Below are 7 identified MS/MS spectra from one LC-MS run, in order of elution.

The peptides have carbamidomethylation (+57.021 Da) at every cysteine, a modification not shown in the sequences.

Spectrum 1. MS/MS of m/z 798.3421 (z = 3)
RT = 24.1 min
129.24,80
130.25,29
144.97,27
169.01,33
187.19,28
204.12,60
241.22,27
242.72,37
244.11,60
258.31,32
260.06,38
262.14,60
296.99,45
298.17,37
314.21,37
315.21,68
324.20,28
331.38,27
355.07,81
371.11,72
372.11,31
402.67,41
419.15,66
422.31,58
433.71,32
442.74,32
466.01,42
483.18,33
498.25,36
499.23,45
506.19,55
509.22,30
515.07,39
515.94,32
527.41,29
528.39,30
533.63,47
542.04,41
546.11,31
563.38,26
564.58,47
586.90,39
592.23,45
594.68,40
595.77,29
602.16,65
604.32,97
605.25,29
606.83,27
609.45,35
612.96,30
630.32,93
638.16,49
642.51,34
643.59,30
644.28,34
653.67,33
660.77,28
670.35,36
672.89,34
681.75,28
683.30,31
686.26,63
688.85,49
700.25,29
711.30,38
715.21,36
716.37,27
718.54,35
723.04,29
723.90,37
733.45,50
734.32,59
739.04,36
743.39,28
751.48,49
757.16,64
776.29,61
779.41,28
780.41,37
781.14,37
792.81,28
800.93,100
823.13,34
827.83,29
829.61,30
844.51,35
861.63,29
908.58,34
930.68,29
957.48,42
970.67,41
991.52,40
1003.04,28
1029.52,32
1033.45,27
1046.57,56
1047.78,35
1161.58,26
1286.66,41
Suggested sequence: QMQQMAEGQEGEGQQEGQSQGK
Est. probability: 0.99
Identified fragments: y2-NH3 (187.19); y2 (204.12); b2 (260.06); y3-H2O (314.21); b5^2 (324.20); y4 (419.15); y6 (604.32); y6+i (605.25); y13^2 (681.75); b6-H2O (700.25); y7 (733.45); y16-H2O^2 (829.61); y8 (861.63); y10 (1046.57); b10 (1161.58)

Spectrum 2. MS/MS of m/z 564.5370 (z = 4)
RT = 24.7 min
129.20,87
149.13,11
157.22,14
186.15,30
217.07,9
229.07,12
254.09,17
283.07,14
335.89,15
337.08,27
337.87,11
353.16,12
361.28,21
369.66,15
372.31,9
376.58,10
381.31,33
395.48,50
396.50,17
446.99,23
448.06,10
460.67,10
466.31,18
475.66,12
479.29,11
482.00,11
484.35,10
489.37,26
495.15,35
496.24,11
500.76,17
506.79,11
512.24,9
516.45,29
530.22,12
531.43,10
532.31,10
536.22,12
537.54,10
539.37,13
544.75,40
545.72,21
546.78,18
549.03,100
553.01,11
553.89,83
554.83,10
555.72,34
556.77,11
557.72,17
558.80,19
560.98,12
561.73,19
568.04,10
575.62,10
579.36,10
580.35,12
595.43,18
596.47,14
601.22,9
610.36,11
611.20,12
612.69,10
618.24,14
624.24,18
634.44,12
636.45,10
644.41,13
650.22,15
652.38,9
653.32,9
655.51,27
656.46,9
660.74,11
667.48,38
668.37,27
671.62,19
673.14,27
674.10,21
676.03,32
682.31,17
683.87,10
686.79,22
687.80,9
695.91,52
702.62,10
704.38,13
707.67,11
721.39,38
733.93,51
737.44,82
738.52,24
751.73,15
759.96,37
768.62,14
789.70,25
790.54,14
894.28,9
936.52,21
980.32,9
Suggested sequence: RPVIEGHMGELNGKPSTM(+15.99)TGK
Est. probability: 0.98
Identified fragments: a1 or y1-H2O (129.20); y2-H2O (186.15); b2 (254.09); b3 (353.16); b7^2 (395.48); b4 (466.31); b10-H2O^2 (544.75); b10^2 (553.89); y11^2 (575.62); b5 (595.43); b11^2 (610.36); b6 (652.38); b12^2 (667.48); b13^2 (695.91); y14^2 (733.93); y7 (737.44); y7+i (738.52); b14^2 (759.96)

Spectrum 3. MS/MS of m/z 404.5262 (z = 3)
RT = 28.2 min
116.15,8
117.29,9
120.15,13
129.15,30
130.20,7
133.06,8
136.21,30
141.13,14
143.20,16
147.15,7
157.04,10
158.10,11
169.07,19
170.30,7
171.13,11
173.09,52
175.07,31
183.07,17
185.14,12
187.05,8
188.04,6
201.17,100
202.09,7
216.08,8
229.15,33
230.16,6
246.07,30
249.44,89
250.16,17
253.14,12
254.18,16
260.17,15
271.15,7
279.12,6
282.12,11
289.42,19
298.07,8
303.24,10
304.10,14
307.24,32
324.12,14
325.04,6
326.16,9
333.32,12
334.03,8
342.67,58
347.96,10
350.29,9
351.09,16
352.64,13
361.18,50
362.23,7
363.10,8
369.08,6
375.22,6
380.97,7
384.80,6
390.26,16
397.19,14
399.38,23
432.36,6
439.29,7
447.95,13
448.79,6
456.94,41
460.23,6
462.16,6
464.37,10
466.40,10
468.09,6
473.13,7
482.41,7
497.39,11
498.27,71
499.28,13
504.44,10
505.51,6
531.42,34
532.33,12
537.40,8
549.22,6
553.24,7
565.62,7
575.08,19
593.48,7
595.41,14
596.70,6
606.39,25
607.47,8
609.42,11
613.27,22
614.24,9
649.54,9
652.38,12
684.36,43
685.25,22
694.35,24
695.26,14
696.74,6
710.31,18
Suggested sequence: EGLDIADHGER
Est. probability: 0.99
Identified fragments: y1-NH3 (158.10); b2-H2O (169.07); y1 (175.07); b2 (187.05); y6^3 (229.15); b3-H2O (282.12); y2 (304.10); y5^2 (307.24); y6^2 (342.67); y3 (361.18); y3+i (362.23); b4-H2O (397.19); y7^2 (399.38); y8^2 (456.94); y4 (498.27); y4+i (499.28); y5 (613.27); y5+i (614.24); y6 (684.36); y6+i (685.25)

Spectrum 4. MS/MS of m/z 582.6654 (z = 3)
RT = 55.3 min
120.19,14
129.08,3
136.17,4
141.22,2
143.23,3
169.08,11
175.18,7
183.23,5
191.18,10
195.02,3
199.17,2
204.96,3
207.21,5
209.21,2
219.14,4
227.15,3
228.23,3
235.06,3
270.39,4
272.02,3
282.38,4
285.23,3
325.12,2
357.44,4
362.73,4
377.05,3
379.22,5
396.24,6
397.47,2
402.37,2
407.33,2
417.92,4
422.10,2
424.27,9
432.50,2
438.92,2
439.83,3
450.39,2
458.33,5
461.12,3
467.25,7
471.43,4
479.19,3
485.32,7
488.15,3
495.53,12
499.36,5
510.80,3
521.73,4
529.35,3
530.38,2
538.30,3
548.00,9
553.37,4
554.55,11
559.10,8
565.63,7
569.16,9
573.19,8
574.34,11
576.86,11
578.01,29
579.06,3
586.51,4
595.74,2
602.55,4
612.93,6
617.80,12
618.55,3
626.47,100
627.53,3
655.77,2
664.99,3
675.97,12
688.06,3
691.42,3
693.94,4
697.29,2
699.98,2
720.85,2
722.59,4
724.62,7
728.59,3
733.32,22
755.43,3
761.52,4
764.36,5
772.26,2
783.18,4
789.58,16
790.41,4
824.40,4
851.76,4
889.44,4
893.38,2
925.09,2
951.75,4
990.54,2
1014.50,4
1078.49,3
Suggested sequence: APLNVPPPAGPSFGIRR
Est. probability: 0.99
Identified fragments: imm. F (120.19); b2 (169.08); y1 (175.18); b4 (396.24); b5 (495.53); y16^3 (559.10); y11-H2O^2 or y11-NH3^2 (569.16); b6-H2O (574.34); prec-H2O^3 (576.86); y11^2 (578.01); y12-H2O^2 or y12-NH3^2 (617.80); y12^2 (626.47); y13^2 (675.97); y14^2 (733.32); y15^2 (789.58); y8 (889.44)

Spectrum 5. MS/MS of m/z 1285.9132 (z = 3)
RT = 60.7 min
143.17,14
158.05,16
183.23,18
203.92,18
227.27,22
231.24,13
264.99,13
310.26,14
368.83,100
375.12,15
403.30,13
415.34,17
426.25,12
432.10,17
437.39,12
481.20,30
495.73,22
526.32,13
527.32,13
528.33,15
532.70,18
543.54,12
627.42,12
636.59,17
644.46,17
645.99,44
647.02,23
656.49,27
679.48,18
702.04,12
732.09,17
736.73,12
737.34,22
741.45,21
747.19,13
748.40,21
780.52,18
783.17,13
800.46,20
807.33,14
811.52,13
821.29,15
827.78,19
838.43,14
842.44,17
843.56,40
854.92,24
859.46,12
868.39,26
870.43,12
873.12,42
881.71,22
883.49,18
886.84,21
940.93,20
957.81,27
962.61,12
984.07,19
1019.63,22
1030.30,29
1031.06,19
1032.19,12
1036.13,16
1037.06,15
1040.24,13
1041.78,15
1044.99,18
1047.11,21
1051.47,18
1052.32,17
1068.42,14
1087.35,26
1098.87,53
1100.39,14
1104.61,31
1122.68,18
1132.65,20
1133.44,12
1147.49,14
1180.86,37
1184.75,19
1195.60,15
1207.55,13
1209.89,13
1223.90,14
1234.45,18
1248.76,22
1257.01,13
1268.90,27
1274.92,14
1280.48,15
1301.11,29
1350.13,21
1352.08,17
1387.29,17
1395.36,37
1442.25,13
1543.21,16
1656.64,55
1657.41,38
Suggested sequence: GLTGTDPEAIEGDSTFEGDVENETTPEGGVDPNHRGR
Est. probability: 0.90
Identified fragments: a2 (143.17); y1-NH3 (158.05); y6^2 (368.83); y7^2 (426.25); y12^2 (645.99); y15^2 (811.52); b9 (842.44); y19^2 (1040.24); y20^2 (1068.42); y31^3 (1104.61); y23^2 (1257.01); y29^2 (1543.21); y31^2 (1656.64)

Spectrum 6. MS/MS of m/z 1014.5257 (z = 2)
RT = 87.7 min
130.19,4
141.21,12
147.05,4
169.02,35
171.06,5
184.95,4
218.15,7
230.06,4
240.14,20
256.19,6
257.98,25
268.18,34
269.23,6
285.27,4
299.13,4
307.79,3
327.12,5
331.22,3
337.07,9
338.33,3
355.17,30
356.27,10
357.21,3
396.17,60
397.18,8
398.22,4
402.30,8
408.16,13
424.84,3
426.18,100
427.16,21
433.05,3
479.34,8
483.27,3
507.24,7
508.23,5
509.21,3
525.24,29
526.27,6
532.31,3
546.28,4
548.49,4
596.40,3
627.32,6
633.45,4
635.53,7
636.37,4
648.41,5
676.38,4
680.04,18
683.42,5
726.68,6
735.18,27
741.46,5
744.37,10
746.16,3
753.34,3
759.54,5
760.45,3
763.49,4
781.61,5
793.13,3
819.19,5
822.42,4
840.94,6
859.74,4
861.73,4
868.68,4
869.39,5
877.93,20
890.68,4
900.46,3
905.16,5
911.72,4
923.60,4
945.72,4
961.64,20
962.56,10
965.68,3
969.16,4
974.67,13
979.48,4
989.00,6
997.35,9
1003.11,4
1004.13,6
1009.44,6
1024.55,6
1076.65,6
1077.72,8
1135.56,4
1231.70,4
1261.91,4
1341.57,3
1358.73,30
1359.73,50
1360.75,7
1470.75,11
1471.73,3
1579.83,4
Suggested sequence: APVAGERRGPFSYDVAAHK
Est. probability: 0.98
Identified fragments: y1 (147.05); b2 (169.02); a3 (240.14); b3 (268.18); y3-H2O (337.07); y3 (355.17); y3+i (356.27); b5 (396.17); b5+i (397.18); y4-H2O (408.16); y4 (426.18); y4+i (427.16); b6 or y5 (525.24)

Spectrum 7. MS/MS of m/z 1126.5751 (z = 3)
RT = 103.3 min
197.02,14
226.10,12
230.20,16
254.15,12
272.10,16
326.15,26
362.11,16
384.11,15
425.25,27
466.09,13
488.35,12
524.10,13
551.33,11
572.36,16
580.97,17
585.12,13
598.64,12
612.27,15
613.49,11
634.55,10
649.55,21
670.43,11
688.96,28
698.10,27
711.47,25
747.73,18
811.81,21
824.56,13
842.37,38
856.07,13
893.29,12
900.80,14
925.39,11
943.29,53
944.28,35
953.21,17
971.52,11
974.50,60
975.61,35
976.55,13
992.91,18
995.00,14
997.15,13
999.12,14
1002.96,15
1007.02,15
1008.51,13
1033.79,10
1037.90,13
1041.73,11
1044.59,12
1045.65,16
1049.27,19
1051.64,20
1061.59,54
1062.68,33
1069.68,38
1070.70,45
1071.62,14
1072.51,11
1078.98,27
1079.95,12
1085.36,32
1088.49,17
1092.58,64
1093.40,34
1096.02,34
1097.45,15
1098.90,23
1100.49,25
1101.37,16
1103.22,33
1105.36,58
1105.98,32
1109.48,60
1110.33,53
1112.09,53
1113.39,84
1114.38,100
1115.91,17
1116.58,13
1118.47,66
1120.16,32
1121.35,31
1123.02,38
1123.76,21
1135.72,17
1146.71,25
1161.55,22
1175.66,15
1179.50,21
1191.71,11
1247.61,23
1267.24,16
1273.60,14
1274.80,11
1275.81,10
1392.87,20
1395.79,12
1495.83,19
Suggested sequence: RDPYFGFSVPVEVPGVETQVLSPVETWTNK
Est. probability: 0.90
Identified fragments: b2-H2O (254.15); b2 (272.10); y3 (362.11); y5 (649.55); b12^2 (698.10); b15^2 (824.56); y17^2 (943.29); y8 (974.50); y8+i (975.61); y18^2 (992.91); b9-H2O (1051.64); y9 (1061.59); y9+i (1062.68); b9 (1069.68); y11 (1273.60)

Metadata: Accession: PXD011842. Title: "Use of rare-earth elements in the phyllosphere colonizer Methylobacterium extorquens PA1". This one is from Methylorubrum extorquens PA1. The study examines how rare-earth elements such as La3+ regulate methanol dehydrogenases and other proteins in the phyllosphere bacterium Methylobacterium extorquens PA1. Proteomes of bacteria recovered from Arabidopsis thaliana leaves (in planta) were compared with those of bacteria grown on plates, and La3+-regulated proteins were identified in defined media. The sample: strain: PA1; material: bacterial cells; setting: in planta (Arabidopsis thaliana phyllosphere). Enzymatic digestion was performed using trypsin. Spectra were acquired by HCD fragmentation; the instrument was Orbitrap Fusion. Fragment m/z values are accurate only to about 0.5.